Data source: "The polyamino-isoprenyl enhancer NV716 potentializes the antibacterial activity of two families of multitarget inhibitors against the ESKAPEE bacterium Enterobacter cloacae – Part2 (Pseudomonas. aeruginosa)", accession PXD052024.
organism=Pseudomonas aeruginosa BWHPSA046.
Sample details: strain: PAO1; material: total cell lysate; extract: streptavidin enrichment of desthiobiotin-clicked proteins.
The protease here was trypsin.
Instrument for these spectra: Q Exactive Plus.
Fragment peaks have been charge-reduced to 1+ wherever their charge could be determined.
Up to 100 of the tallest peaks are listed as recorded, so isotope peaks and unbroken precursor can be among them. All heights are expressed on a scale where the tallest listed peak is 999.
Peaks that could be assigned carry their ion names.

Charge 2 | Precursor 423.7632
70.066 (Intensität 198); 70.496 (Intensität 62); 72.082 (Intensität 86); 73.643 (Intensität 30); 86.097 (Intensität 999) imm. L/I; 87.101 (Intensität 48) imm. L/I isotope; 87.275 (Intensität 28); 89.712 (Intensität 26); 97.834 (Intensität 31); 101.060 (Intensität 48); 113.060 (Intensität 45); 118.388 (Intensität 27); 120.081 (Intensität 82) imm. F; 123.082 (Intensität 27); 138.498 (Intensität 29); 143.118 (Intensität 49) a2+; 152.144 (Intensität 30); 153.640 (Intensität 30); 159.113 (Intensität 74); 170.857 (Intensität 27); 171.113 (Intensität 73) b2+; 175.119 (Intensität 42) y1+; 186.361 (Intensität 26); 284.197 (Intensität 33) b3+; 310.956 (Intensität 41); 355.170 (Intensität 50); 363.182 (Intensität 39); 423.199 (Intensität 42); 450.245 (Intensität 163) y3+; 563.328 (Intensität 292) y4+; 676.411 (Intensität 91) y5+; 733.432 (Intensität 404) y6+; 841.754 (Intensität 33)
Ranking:
- LGLIQFR | secure
Mods: none
Chemical formula: C40H67N11O9
Precursor mass error: -0.6 ppm
Cleavages seen: 5 of 6
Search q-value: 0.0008
Measured neutral mass: 845.512 Da
Residues whose order the peaks leave open: Q5-F6